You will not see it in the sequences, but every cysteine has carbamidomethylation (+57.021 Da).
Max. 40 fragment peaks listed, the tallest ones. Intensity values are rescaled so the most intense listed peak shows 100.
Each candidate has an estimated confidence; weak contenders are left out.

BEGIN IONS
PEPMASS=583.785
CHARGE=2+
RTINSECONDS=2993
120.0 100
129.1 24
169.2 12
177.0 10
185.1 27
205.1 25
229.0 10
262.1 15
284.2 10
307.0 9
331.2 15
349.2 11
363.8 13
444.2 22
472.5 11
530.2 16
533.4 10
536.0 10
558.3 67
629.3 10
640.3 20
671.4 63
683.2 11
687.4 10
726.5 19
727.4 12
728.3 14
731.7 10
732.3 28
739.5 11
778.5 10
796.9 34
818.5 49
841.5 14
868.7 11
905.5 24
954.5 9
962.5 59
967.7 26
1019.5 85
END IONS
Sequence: FGGSFLNCVR(+10.01)
Assignment confidence: very strong, 99%
Monoisotopic mass: 1165.5578 Da
Neutral mass: 1165.555 Da
Marked peaks:
177.0 → a2
185.1 → y1
205.1 → b2
262.1 → b3
284.2 → y2
331.2 → b4-18
349.2 → b4
444.2 → y3
558.3 → y4
671.4 → y5
818.5 → y6
905.5 → y7
962.5 → y8
1019.5 → y9

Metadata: Source species: Homo sapiens. Digestion protease: trypsin. Instrument and fragmentation method: Orbitrap Ascend, HCD. Fragment m/z values are accurate only to about 0.5.